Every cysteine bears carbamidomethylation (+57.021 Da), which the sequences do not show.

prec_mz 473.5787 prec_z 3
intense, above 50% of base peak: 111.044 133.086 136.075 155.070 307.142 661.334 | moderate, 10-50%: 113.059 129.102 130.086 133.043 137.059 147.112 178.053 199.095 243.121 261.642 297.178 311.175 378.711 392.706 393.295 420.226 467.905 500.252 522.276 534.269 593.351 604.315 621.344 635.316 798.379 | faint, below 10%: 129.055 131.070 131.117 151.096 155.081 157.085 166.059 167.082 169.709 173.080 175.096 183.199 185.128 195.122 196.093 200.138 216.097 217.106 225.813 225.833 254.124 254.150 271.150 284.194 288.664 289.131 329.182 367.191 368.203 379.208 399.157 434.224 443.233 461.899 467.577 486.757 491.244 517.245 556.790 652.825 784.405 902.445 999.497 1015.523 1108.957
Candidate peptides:
1) PNRPGVYTNLCK: 99%
Elemental formula: C61H99N19O18S
Theoretical neutral mass: 1417.7136 Da
Intensity explained: 56%
Bonds covered: 10 of 11
Source protein: Kallikrein-5 (KLK5, Q9Y337)
Taxon: Homo sapiens
What each peak is: 147.112 y1, 307.142 y2, 420.226 y3, 534.269 y4, 635.316 y5, 798.379 y6, 604.315 y10²⁺, 661.334 y11²⁺, 368.203 b3, 522.276 b5, 261.642 b5²⁺, 621.344 b6, 311.175 b6²⁺, 784.405 b7, 392.706 b7²⁺, 443.233 b8²⁺, 999.497 b9, 500.252 b9²⁺, 556.790 b10²⁺, 129.102 y1-H2O, 130.086 y1-NH3, 289.131 y2-H2O, 517.245 y4-NH3, 652.825 y11-NH3²⁺, 434.224 b8-H2O²⁺, 491.244 b9-H2O²⁺, 593.351 a6, 467.577 p-H2O³⁺, 467.905 p-NH3³⁺, 155.081 internal-PG, 216.097 internal-TN, 254.150 internal-PGV, 271.150 internal-NR, 329.182 internal-TNL, 133.043 Imm-C(cam), 136.075 Imm-Y

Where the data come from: Organism of origin: Homo sapiens. Digestion enzyme: trypsin. Note that fragmentation was by HCD.